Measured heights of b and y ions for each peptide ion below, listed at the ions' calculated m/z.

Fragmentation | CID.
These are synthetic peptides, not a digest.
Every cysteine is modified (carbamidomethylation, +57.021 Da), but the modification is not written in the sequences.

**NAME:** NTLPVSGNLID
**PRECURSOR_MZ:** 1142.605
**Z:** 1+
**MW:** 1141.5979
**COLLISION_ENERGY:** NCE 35
mz | RelativeIntensity | label
:-: | :-: | :-:
329.182 | 4 | b3
360.213 | 1 | y3
426.235 | 11 | b4
474.256 | 2 | y4
525.303 | 19 | b5
531.277 | 4 | y5
612.335 | 16 | b6
618.309 | 85 | y6
669.357 | 14 | b7
717.378 | 4 | y7
783.400 | 30 | b8
814.430 | 1000 | y8
896.484 | 214 | b9
927.515 | 184 | y9
1009.568 | 301 | b10
1028.562 | 15 | y10

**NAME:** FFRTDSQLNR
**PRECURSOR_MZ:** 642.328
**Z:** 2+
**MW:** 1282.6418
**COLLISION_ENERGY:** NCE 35
mz | RelativeIntensity | label
:-: | :-: | :-:
289.162 | 25 | y2
295.144 | 37 | b2
309.172 | 25 | y5^2
334.164 | 37 | b5^2
402.246 | 42 | y3
417.209 | 22 | y7^2
441.709 | 9 | b7^2
451.245 | 114 | b3
495.260 | 140 | y8^2
498.251 | 66 | b8^2
530.305 | 59 | y4
552.293 | 73 | b4
555.272 | 37 | b9^2
617.337 | 1000 | y5
667.320 | 891 | b5
732.363 | 95 | y6
754.352 | 25 | b6
833.411 | 236 | y7
882.410 | 159 | b7
995.495 | 162 | b8
1109.537 | 259 | b9
1136.581 | 37 | y9

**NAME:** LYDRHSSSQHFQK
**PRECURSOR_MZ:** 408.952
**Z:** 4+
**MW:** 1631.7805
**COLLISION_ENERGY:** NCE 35
mz | RelativeIntensity | label
:-: | :-: | :-:
138.089 | 1 | y2^2
147.113 | 35 | y1
211.624 | 9 | y3^2
229.119 | 2 | b5^3
229.791 | 1 | y5^3
258.129 | 18 | b6^3
274.645 | 3 | b4^2
275.171 | 14 | y2
277.155 | 34 | b2
280.153 | 51 | y4^2
287.140 | 2 | b7^3
316.151 | 5 | b8^3
316.823 | 10 | y8^3
343.174 | 111 | b5^2
344.182 | 9 | y5^2
358.837 | 8 | b9^3
362.509 | 14 | y9^3
386.690 | 29 | b6^2
387.698 | 26 | y6^2
392.182 | 57 | b3
404.523 | 17 | b10^3
414.543 | 64 | y10^3
422.240 | 89 | y3
431.214 | 31 | y7^2
452.885 | 723 | y11^3
473.723 | 13 | b8^2
474.730 | 140 | y8^2
496.232 | 186 | b12^3
507.239 | 1000 | y12^3
537.752 | 83 | b9^2
543.260 | 9 | y9^2
548.283 | 96 | b4
559.299 | 43 | y4
606.281 | 72 | b10^2
621.310 | 7 | y10^2
679.815 | 28 | b11^2
685.342 | 9 | b5
687.357 | 45 | y5
772.374 | 1 | b6
774.389 | 10 | y6
861.421 | 4 | y7
946.438 | 1 | b8
948.453 | 2 | y8
1074.496 | 1 | b9

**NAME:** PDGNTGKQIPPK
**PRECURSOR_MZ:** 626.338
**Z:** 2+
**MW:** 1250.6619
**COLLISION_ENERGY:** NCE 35
mz | RelativeIntensity | label
:-: | :-: | :-:
213.087 | 32 | b2
244.166 | 127 | y2
270.108 | 13 | b3
335.661 | 7 | b7^2
341.218 | 668 | y3
384.151 | 51 | b4
384.242 | 51 | y7^2
434.766 | 11 | y8^2
454.302 | 151 | y4
456.233 | 17 | b9^2
485.199 | 8 | b5
491.788 | 36 | y9^2
504.759 | 80 | b10^2
520.298 | 1000 | y10^2
542.221 | 33 | b6
553.285 | 59 | b11^2
577.812 | 262 | y11^2
582.361 | 102 | y5
670.315 | 74 | b7
710.456 | 32 | y6
767.477 | 154 | y7
798.374 | 34 | b8
868.525 | 83 | y8
911.458 | 860 | b9
982.568 | 14 | y9
1008.511 | 127 | b10
1039.589 | 56 | y10
1105.564 | 17 | b11
1154.616 | 24 | y11